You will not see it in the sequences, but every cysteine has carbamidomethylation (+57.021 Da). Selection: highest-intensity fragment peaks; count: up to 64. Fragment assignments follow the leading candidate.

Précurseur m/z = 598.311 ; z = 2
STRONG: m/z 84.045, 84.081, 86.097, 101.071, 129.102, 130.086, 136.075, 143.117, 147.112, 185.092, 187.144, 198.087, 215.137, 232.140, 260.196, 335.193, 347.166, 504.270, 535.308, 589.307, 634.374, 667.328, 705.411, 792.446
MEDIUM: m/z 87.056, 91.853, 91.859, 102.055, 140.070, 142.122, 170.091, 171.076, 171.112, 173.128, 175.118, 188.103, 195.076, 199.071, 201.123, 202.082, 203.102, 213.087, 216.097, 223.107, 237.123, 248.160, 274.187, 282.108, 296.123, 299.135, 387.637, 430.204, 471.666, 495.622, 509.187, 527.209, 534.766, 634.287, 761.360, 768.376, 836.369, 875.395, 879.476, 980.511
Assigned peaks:
mz,ion
84.045,immonium Q-NH3
84.081,immonium K-NH3
86.097,immonium L/I
101.071,a1+
129.102,y1-H2O+
130.086,y1-NH3+
143.117,internal AV-CO
147.112,y1+
171.112,internal AV
173.128,internal SL-CO
188.103,a2+
198.087,b2-H2O+
199.071,b2-NH3+
201.123,internal SL
216.097,b2+
248.160,y2+
299.135,b3-H2O+
335.193,y3+
535.308,y5+
589.307,p-H2O++
634.374,y6+
705.411,y7+
792.446,y8+
879.476,y9+
First choice: QSTSSAVSLSTK (almost certain, 99%)
Mods: none
Molecular formula: C48H86N14O21
Theoretical neutral mass: 1194.6092 Da
Intensity explained: 55%
Backbone bonds with an ion: 9 of 11
Source protein: ADP-ribosylation factor guanine nucleotide-exchange factor SEC7 (SEC7, P11075)
Residues whose order the peaks leave open: Q1-S2, S8-L9

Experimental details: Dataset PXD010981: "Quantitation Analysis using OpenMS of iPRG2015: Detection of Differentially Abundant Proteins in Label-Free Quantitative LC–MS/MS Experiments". The sample was obtained from Saccharomyces cerevisiae. Conditions of this sample: strain: S288c (ATCC 204508); material: tryptic digest of whole cells with spiked-in protein digests; spike-in mixture: sample 1. Proteins were subjected to digestion with trypsin. The fragmentation method was HCD, and the measurements were made on Q Exactive.